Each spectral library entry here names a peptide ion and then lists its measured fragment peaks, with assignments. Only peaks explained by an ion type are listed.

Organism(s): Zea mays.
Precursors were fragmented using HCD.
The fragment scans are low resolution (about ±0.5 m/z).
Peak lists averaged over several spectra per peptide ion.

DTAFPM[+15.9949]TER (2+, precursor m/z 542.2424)
175.18; 14% = y1
199.11; 68% = b2-H2O
217.13; 16% = b2
270.17; 74% = b3-H2O
288.21; 18% = b3
325.27; 35% = y5++
631.43; 3% = y5-H2O
632.40; 4% = y5-NH3
649.42; 100% = y5
650.38; 21% = y5 iso1
796.48; 22% = y6
797.48; 7% = y6 iso1
Probability correct: 99%

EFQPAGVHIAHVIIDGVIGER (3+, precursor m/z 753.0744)
175.18; 14% = y1
249.17; 18% = a2
259.15; 18% = b2-H2O
387.25; 12% = b3-H2O
630.51; 41% = y6
631.52; 10% = y6 iso1
745.52; 18% = y7
765.29; 19% = y14++
843.21; 12% = y16++ or b16++
849.51; 24% = b8-NH3
858.58; 25% = y8
859.56; 10% = y8 iso1
927.32; 100% = y18++
962.64; 13% = b9-NH3
971.66; 33% = y9
972.63; 12% = y9 iso1
1070.62; 15% = y10
1207.76; 18% = y11
1278.76; 76% = y12
1279.78; 19% = y12 iso1
1391.90; 15% = y13
Probability correct: 99%